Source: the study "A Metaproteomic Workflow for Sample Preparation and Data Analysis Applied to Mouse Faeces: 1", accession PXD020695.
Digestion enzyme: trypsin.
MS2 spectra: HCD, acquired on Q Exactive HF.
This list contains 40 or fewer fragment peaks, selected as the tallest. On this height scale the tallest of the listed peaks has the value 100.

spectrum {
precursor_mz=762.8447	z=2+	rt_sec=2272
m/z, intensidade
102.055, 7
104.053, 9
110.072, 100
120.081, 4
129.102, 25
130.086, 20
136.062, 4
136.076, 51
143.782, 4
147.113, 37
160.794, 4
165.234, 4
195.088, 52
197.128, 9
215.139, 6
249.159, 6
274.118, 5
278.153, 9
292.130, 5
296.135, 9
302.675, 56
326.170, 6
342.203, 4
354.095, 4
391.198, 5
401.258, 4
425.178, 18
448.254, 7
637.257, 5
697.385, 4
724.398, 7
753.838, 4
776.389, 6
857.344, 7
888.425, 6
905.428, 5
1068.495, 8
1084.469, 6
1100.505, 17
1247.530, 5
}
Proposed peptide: HGTEPDGYINYMK (prob. 99%)
Mods: none | Elemental formula: C67H97N17O22S | Precursor error: +2.2 ppm | Share of listed intensity explained: 71% | Cleavages seen: 8 of 12 | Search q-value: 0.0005 | Order taken from the database: H1-G2, P5-D6, G7-Y8, I9-N10
Peak assignments: 110.072 -> imm(H); 195.088 -> b2+; 136.076 -> imm(Y); 147.113 -> y1+; 129.102 -> y1-H2O+; 130.086 -> y1-NH3+; 425.178 -> b4+; 1100.505 -> y9+; 296.135 -> b3+; 278.153 -> y2+; 104.053 -> imm(M); 102.055 -> imm(E); 857.344 -> b8+; 1084.469 -> b10+; 888.425 -> y7+; 1247.530 -> b11+; 637.257 -> b6+; 391.198 -> int(YIN); 753.838 -> p-H2O++